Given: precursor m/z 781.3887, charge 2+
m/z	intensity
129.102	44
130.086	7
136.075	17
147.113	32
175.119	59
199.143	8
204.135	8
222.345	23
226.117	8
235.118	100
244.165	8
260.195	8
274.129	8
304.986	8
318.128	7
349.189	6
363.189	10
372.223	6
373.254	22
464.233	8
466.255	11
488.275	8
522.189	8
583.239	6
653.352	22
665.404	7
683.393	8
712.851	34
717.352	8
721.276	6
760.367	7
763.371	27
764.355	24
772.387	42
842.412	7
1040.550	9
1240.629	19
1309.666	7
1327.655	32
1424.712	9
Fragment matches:
m/z 175.119: y1
m/z 373.254: y3
m/z 488.275: y4
m/z 1040.550: y9
m/z 1240.629: y11
m/z 1327.655: y12
m/z 1424.712: y13
m/z 712.851: y13++
m/z 235.118: b2
m/z 1309.666: y12-H2O
m/z 772.387: precursor-H2O++
m/z 199.143: int(VV)
Interpretation: HPSAEQSSHIDVVR (99%)
Formula: C65H104N22O23
Share of listed intensity explained: 50%
Cleavages seen: 7 of 13
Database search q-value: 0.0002
Observed mass: 1560.763 Da

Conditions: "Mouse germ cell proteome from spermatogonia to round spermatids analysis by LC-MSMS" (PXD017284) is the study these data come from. Organism of origin: Mus musculus. Sample details: material: male germ cells; time: round spermatids; fraction: fraction 1. enzyme=trypsin. Spectra were acquired by HCD fragmentation; the instrument was Q Exactive HF.